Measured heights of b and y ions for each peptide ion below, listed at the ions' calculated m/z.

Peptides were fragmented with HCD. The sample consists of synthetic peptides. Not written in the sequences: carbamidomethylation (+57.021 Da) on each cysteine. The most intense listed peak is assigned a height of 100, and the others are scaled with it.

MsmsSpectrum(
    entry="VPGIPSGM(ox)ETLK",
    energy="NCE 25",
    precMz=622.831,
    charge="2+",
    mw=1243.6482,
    mzs=[147.11, 197.13, 254.15, 260.20, 361.24, 367.23, 439.72, 464.29, 490.29, 496.26, 524.77, 551.32, 573.30, 637.32, 694.34, 781.38, 878.43, 884.42, 985.47, 991.51, 1048.53, 1098.55, 1145.59],
    intensities=[2, 5, 15, 1, 1, 52, 9, 1, 1, 1, 1, 1, 57, 1, 1, 2, 100, 1, 1, 1, 8, 1, 1],
    assignment=["y1", "b2", "b3", "y2", "y3", "b4", "y8^2", "b5", "y4", "y9^2", "y10^2", "b6", "y11^2", "y5", "y6", "y7", "y8", "b9", "b10", "y9", "y10", "b11", "y11"]
)

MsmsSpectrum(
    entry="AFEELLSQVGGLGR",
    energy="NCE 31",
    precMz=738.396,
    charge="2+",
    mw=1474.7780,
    mzs=[175.12, 219.11, 232.14, 345.22, 348.16, 402.25, 459.27, 477.20, 558.34, 590.28, 686.39, 703.37, 773.43, 790.40, 886.51, 999.59, 1128.64, 1257.68],
    intensities=[3, 23, 11, 3, 11, 10, 35, 18, 25, 15, 23, 5, 100, 1, 73, 29, 20, 12],
    assignment=["y1", "b2", "y2", "y3", "b3", "y4", "y5", "b4", "y6", "b5", "y7", "b6", "y8", "b7", "y9", "y10", "y11", "y12"]
)

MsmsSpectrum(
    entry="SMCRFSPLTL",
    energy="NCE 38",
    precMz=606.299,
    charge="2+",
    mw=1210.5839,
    mzs=[132.10, 219.08, 233.15, 385.16, 433.69, 535.21, 682.28, 769.31, 866.36, 979.45, 993.52],
    intensities=[36, 10, 86, 8, 23, 24, 18, 100, 6, 58, 14],
    assignment=["y1", "b2", "y2", "b6^2", "b7^2", "b4", "b5", "b6", "b7", "b8", "y8"]
)